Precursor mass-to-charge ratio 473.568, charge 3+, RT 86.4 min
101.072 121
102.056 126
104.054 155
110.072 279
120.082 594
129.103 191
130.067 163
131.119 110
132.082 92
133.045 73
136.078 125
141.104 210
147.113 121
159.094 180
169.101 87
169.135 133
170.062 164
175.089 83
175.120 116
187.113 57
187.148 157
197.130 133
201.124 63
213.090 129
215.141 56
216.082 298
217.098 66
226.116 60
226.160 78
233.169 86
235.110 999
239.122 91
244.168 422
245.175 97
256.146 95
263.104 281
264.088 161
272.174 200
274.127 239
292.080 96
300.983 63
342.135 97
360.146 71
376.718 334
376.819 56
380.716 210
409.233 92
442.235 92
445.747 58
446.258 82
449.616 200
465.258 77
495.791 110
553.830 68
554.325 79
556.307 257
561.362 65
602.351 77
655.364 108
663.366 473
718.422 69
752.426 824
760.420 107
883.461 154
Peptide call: DFLC[+57.0215]MPVFHPR
Estimated confidence: 99%
Modified residues: carbamidomethylation on C4 | Monoisotopic mass: 1417.6635 Da | Bonds covered: 8 of 10 | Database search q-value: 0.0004 | Source protein: Protein arginine N-methyltransferase 5 (PRMT5, O14744) | Position in protein: 39-49 | Organism: Homo sapiens | Specificity: one end was not made by the enzyme | Residues whose order the peaks leave open: D1-F2, L3-C4
Peak annotations: 104.054 = Imm-M; 110.072 = Imm-H; 120.082 = Imm-F; 133.045 = Imm-C(cam); 169.135 = internal PV-CO; 175.120 = y1; 197.130 = internal PV; 235.110 = a2; 263.104 = b2; 272.174 = y2; 292.080 = internal C[+57.0215]M; 376.718 = y6(2+); 409.233 = y3; 442.235 = y7(2+); 556.307 = y4; 655.364 = y5; 752.426 = y6; 883.461 = y7

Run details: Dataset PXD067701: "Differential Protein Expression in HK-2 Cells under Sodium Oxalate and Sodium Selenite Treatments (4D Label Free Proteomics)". organism=Homo sapiens. Recorded for this sample: strain: HK-2; material: cells. Enzymatic digestion was performed using trypsin. How were the spectra acquired? On Q Exactive, using HCD.